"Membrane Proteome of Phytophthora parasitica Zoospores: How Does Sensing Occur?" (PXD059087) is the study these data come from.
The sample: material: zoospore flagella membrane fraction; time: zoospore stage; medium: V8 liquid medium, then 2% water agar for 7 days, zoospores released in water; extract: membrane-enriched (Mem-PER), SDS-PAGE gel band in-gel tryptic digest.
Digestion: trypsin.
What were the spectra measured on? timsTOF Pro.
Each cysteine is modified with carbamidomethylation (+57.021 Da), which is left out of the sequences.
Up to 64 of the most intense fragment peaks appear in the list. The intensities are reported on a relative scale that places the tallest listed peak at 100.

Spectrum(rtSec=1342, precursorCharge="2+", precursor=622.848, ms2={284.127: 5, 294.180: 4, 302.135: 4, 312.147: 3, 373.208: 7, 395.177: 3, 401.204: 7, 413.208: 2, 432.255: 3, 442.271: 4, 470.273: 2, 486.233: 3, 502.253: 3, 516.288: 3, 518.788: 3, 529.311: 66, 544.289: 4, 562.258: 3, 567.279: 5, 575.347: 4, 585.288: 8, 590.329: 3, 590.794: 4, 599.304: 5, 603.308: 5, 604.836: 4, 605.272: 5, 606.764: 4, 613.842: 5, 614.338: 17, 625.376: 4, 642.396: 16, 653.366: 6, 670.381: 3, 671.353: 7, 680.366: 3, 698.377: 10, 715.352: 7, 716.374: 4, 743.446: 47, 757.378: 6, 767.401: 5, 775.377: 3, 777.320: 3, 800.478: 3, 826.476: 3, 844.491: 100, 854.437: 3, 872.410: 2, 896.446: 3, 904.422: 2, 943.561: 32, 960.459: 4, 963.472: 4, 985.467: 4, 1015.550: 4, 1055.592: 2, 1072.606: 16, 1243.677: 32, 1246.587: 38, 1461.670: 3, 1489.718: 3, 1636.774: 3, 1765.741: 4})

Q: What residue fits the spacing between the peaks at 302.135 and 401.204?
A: Gap 99.069: valine (V), residue mass 99.068.

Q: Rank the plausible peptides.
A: ATEVTTLPSGLR
Confidence: secure

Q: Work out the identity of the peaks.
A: 284.127: b(3)-H2O, 302.135: b(3), 373.208: a(4), 401.204: b(4), 432.255: y(4), 502.253: b(5), 529.311: y(5), 585.288: b(6)-H2O, 603.308: b(6), 613.842: precursor-H2O++, 614.338: precursor-NH3++, 625.376: y(6)-NH3, 642.396: y(6), 698.377: b(7)-H2O, 743.446: y(7), 826.476: y(8)-H2O, 844.491: y(8), 943.561: y(9), 1072.606: y(10)